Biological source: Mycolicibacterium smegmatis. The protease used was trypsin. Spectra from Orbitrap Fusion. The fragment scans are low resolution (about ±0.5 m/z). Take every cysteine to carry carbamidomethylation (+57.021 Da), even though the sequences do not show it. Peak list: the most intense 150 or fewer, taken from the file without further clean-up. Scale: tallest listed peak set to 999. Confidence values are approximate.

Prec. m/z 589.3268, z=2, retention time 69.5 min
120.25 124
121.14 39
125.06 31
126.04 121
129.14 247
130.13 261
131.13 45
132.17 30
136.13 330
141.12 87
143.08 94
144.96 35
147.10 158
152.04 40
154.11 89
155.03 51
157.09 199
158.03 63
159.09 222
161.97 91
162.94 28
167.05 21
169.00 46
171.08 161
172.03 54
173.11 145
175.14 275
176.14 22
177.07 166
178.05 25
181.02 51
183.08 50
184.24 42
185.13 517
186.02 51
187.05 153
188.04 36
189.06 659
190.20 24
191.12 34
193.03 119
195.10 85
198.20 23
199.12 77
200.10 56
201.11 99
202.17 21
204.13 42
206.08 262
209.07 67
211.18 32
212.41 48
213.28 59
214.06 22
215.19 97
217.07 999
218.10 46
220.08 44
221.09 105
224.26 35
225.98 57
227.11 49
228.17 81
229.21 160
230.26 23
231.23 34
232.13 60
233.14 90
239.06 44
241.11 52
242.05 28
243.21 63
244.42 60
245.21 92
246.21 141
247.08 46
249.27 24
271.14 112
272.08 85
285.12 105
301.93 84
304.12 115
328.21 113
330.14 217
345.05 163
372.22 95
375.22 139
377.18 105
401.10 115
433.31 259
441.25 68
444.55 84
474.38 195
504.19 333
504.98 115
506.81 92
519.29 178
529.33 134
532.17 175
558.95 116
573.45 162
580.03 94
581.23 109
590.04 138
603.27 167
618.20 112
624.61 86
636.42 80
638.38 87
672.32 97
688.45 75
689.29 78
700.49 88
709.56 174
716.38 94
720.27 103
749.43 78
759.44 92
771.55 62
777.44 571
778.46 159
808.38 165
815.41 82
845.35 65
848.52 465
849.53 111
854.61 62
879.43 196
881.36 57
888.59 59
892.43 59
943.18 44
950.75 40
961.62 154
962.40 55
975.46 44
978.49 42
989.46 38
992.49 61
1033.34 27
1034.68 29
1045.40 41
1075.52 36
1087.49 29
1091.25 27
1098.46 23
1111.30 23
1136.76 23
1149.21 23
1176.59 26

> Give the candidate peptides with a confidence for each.
SELAGFVEVVK (99%)

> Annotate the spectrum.
147.10 [y1 +K] | 246.21 [y2 +V] | 474.38 [y4 +EV] | 573.45 [y5 +V] | 777.44 [y7 +GF] | 848.52 [y8 +A] | 961.62 [y9 +L] | 217.07 [b2 +SE] | 330.14 [b3 +L] | 401.10 [b4 +A] | 129.14 [y1-18] | 228.17 [y2-18] | 328.21 [y3-17] | 759.44 [y7-18] | 199.12 [b2-18] | 815.41 [b8-18] | 189.06 [a2] | 778.46 [y7 isotope] | 849.53 [y8 isotope]

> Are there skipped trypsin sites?
Count: 0.